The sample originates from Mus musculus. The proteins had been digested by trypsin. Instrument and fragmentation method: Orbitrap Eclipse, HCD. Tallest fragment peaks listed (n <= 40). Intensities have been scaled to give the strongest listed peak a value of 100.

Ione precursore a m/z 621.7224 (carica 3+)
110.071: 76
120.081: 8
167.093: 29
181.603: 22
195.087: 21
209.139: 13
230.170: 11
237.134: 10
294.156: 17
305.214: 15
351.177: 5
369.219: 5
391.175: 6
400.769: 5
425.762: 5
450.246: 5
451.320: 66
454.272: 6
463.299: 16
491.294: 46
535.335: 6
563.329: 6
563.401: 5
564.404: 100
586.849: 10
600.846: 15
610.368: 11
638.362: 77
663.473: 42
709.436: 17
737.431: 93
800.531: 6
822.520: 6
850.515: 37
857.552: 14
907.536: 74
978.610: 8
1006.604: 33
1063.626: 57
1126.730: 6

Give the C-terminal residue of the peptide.
K (lysine).

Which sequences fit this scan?
[TMTpro]-WFVLGVGHVIK[TMTpro]
Probability correct: 0.99

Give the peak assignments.
451.320: y1
564.404: y2
663.473: y3
800.531: y4
400.769: y4 2+
857.552: y5
1126.730: y8
491.294: b1
638.362: b2
737.431: b3
850.515: b4
907.536: b5
1006.604: b6
1063.626: b7
600.846: b8 2+
463.299: a1
610.368: a2
709.436: a3
822.520: a4
978.610: a6
167.093: int GH-CO
195.087: int GH
209.139: int HV-CO
237.134: int HV
294.156: int VGH
351.177: int GVGH
110.071: imm. H
120.081: imm. F
305.214: intact tag

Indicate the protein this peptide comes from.
Peptidyl-prolyl cis-trans isomerase FKBP7 (Fkbp7, O54998), residues 80 to 90.

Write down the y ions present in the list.
y1, y2, y3, y4, y5 and y8.

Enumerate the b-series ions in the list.
b1, b2, b3, b4, b5, b6, b7 and b8.

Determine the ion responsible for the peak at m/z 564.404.
Peak at m/z 564.404, assigned y2: the last 2 residues (IK), charge 1+.